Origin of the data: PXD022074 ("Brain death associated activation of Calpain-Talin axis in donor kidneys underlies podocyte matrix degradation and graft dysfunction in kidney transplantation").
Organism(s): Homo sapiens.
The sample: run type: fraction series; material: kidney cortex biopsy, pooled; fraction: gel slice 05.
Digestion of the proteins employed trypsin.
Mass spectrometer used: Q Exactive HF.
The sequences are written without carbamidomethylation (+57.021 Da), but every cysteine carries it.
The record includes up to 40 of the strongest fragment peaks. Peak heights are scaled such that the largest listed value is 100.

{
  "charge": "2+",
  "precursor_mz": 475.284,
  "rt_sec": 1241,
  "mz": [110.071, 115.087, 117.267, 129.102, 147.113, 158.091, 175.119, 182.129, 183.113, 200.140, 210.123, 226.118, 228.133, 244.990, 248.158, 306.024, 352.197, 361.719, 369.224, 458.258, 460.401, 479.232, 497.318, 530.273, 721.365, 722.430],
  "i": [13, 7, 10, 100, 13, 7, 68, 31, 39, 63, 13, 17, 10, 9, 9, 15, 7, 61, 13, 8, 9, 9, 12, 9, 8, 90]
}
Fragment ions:
175.12,y1
369.22,y3
497.32,y4
722.43,y6
361.72,y6++
228.13,b2
158.09,y1-NH3
352.20,y3-NH3
210.12,b2-H2O
200.14,a2
226.12,int PQ
Proposed peptide: QVPQKPPR
Est. probability: 0.98
Molecular formula: C42H72N14O11
Calculated mass: 948.5505 Da
Intensity explained: 56%
Bond coverage: 4 of 7
Protein match: Isoform 2 of Protein cordon-bleu (COBL, O75128-2)
Position in protein: 395-402
Protein's organism: Homo sapiens